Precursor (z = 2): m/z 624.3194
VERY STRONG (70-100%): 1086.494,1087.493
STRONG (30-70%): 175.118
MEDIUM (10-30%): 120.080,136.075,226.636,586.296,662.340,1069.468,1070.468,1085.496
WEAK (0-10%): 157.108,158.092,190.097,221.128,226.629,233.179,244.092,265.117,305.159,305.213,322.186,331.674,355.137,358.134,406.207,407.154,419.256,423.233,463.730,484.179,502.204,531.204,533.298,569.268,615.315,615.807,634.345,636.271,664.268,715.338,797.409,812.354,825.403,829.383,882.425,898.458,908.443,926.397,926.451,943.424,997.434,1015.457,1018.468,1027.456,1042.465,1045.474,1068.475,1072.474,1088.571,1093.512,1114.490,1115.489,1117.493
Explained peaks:
m/z 175.118: y(1)
m/z 322.186: y(2)
m/z 423.233: y(3)
m/z 586.296: y(4)
m/z 715.338: y(5)
m/z 829.383: y(6)
m/z 419.256: b(1)
m/z 533.298: b(2)
m/z 662.340: b(3)
m/z 825.403: b(4)
m/z 926.451: b(5)
m/z 157.108: y(1)-H2O
m/z 158.092: y(1)-NH3
m/z 305.159: y(2)-NH3
m/z 406.207: y(3)-NH3
m/z 569.268: y(4)-NH3
m/z 812.354: y(6)-NH3
m/z 908.443: b(5)-H2O
m/z 634.345: a(3)
m/z 797.409: a(4)
m/z 898.458: a(5)
m/z 615.315: precursor-H2O^2
m/z 615.807: precursor-NH3^2
m/z 407.154: int(NEY)
m/z 120.080: imm. F
m/z 136.075: imm. Y
m/z 305.213: whole tag
Best match: (+304.21)-NNEYTFR, 0.99
Molecular formula: C49[13C]7H83N13[15N]2O17
Precursor mass error: -2.0 ppm
Intensity explained: 35%
Bond coverage: 6 of 6
Source protein: Titin (Ttn, A2ASS6)
Measured neutral mass: 1246.624 Da
Stretches of unproven order: none

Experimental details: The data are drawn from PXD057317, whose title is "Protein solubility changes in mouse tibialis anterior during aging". Species sampled: Mus musculus. The sample: material: tibialis anterior muscle; fraction: 54. Protein digestion was performed with trypsin. Instrument and fragmentation method: Orbitrap Exploris 480, HCD.